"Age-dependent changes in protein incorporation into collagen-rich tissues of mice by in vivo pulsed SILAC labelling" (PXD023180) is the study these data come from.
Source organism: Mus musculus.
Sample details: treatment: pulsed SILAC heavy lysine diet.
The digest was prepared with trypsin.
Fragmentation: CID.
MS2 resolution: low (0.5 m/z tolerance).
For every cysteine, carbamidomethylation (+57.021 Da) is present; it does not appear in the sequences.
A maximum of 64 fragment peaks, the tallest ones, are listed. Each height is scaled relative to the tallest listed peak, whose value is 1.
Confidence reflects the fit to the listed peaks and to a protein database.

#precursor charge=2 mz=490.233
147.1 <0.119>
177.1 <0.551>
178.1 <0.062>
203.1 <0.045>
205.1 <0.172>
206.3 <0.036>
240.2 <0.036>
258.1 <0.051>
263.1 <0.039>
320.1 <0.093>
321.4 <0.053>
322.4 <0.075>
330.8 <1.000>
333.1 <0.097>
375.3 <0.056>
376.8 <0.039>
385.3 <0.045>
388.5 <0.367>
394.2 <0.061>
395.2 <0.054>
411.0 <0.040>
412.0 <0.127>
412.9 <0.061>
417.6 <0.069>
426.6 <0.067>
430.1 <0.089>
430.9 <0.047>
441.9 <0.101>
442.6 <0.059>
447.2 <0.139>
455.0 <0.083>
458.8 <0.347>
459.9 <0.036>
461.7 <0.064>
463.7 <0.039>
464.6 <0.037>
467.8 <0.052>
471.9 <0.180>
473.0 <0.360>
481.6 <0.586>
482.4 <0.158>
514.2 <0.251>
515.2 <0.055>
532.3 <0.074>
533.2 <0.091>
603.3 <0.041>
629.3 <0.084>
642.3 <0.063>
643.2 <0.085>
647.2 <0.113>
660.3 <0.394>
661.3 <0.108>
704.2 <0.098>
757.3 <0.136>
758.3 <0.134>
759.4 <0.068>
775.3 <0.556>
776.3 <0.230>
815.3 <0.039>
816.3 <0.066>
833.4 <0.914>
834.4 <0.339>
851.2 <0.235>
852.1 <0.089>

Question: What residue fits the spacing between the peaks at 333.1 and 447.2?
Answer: The match is asparagine (N): gap 114.1, residue mass 114.0.

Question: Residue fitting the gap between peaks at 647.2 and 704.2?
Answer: Difference 57.0, in line with glycine (G) (residue mass 57.0).

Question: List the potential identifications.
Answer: GFDGRNGEK
Conf.: very high, 99%
Other possibilities: n/a

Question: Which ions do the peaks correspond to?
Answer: y1 at 147.1 | a2 at 177.1 | b2 at 205.1 | y2-H2O at 258.1 | b3 at 320.1 | y6++ at 330.8 | y3 at 333.1 | y7++ at 388.5 | y4-NH3 at 430.1 | y4 at 447.2 | y8++ at 461.7 | p-H2O++ at 481.6 | b5 at 533.2 | y5 at 603.3 | b6-H2O at 629.3 | y6-H2O at 642.3 | y6-NH3 at 643.2 | b6 at 647.2 | y6 at 660.3 | y6 isotope at 661.3 | b7 at 704.2 | y7-H2O at 757.3 | y7 at 775.3 | y7 isotope at 776.3 | b8-H2O at 815.3 | b8-NH3 at 816.3 | b8 at 833.4 | b8 isotope at 834.4

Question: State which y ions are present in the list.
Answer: y1, y3, y4, y5, y6, y7 and y8.

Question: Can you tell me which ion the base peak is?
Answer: That's y6++ at m/z 330.8, in other words the last 6 residues (GRNGEK), charge 2+.